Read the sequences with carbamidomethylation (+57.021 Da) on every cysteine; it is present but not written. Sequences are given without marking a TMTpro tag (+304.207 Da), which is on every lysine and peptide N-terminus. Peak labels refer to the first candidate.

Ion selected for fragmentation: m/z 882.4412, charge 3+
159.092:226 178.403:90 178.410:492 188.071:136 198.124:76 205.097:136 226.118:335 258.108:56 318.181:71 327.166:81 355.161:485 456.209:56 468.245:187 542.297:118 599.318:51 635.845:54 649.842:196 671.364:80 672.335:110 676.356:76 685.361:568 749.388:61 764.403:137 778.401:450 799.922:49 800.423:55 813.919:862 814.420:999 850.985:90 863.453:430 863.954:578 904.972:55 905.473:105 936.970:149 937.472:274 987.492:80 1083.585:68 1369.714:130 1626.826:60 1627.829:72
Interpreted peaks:
205.097  y1+
318.181  y2+
672.335  y5+
1083.585  b8+
542.297  b8++
599.318  b9++
649.842  b10++
1369.714  b11+
685.361  b11++
778.401  b12++
1626.826  b13+
813.919  b13++
863.453  b14++
936.970  b15++
987.492  b16++
676.356  b11-H2O++
198.124  int(PQ-CO)
226.118  int(PQ)
258.108  int(QE)
327.166  int(TPQ)
355.161  int(PQE)
456.209  int(TPQE)
468.245  int(PQEL)
159.092  immonium W
814.420  b13++ 13C
863.954  b14++ 13C
937.472  b15++ 13C
1627.829  b13+ 13C
ID: NRPPGAADNTAWAVM[Oxidation]TPQELW 99%
Intensity explained: 83% | Bond coverage: 11 of 20 | Protein: Clustered mitochondria protein homolog (CLUH, O75153) | Location: 875-895 | Observed mass: 2644.302 Da | Cleavage: one end was not made by the enzyme | Order not shown by the fragments: N1-D8, P17-E19

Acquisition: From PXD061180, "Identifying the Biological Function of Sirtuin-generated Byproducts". Derived from Homo sapiens. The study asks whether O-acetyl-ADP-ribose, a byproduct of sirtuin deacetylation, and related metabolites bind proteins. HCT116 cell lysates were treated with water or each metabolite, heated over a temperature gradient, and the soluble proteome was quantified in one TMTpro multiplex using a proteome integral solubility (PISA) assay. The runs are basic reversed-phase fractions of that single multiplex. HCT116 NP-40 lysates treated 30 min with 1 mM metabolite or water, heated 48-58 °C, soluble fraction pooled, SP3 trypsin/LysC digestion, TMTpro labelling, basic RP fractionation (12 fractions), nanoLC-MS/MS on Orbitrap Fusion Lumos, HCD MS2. Conditions of this sample: strain: HCT116; material: cell lysate; extract: soluble fraction after 48-58 °C heat gradient; multiplexed treatments: water control, O-acetyl-ADP-ribose, ADP-ribose, nicotinamide, NAD, AMP (1 mM each). Digestion protease: trypsin. MS/MS on Orbitrap Fusion Lumos, fragmentation by HCD.